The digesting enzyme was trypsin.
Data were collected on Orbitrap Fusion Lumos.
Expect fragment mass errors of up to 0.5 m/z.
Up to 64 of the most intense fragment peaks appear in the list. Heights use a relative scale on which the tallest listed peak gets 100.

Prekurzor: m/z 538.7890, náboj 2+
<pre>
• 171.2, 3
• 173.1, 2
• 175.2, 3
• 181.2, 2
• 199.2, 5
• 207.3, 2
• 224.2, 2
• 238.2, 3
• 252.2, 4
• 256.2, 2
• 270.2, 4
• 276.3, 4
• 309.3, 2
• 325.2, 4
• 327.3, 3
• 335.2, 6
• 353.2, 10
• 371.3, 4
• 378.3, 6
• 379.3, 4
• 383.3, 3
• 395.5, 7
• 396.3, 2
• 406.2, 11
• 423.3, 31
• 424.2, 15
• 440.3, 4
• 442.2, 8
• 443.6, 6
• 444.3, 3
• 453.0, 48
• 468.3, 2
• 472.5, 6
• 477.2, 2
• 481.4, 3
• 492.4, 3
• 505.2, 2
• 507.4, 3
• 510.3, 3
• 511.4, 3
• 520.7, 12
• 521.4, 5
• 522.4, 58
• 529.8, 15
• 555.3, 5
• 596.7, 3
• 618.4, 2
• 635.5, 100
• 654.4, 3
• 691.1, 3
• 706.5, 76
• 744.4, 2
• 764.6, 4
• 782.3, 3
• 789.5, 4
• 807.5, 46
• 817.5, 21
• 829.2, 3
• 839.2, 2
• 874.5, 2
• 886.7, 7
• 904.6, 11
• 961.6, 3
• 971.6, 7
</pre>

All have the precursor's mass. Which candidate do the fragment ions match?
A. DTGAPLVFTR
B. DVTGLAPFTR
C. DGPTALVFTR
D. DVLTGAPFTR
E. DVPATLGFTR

It is C, DGPTALVFTR. In terms of matched b and y ions, the counts are 10 for A, 8 for B, 17 for C, 7 for D and 7 for E.

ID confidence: 99%
Ions assigned:
173.1 b2
175.2 y1
252.2 b3-H2O
270.2 b3
276.3 y2
353.2 b4-H2O
371.3 b4
406.2 y3-NH3
423.3 y3
442.2 b5
453.0 y8++
522.4 y4
529.8 precursor-H2O++
555.3 b6
618.4 y5-NH3
635.5 y5
654.4 b7
706.5 y6
789.5 y7-H2O
807.5 y7
886.7 y8-H2O
904.6 y8
961.6 y9